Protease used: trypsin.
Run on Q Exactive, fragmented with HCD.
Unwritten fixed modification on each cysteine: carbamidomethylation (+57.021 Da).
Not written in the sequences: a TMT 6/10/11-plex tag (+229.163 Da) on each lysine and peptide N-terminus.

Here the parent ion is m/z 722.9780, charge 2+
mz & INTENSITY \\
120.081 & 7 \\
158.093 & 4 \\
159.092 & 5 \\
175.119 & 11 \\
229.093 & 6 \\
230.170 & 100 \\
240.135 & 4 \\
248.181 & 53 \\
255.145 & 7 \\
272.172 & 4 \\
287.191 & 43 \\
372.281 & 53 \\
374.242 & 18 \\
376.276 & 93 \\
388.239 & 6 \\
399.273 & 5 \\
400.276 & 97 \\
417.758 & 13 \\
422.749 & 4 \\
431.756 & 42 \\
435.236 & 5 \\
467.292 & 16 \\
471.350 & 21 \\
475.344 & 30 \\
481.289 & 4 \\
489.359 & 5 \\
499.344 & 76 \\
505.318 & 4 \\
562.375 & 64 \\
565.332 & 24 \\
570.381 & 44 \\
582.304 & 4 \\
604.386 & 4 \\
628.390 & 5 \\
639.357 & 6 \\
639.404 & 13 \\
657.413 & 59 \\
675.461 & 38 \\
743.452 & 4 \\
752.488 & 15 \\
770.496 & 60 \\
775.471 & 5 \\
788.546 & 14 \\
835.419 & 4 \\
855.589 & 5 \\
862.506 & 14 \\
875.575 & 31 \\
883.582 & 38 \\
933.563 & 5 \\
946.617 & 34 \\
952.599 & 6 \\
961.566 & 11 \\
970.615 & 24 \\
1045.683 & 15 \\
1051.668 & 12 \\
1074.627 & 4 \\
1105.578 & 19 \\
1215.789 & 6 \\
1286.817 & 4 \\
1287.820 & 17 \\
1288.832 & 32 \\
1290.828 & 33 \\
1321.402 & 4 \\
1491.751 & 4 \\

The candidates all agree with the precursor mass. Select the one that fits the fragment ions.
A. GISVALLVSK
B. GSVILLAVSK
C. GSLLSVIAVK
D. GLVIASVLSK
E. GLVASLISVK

Choice E, GLVASLISVK. b and y ions matched: 10 for A, 4 for B, 4 for C, 8 for D and 16 for E.

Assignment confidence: secure
Peak identities:
230.170,cleaved tag
400.276,b2
376.276,y1
499.344,b3
562.375,y3
770.496,b6
657.413,b5
372.281,a2
570.381,b4
287.191,b1
883.582,b7
675.461,y4
946.617,y7
875.575,y6
475.344,y2
970.615,b8
471.350,a3
1045.683,y8
752.488,b6-H2O
788.546,y5
639.404,b5-H2O
1051.668,b9-H2O
952.599,b8-H2O
855.589,a7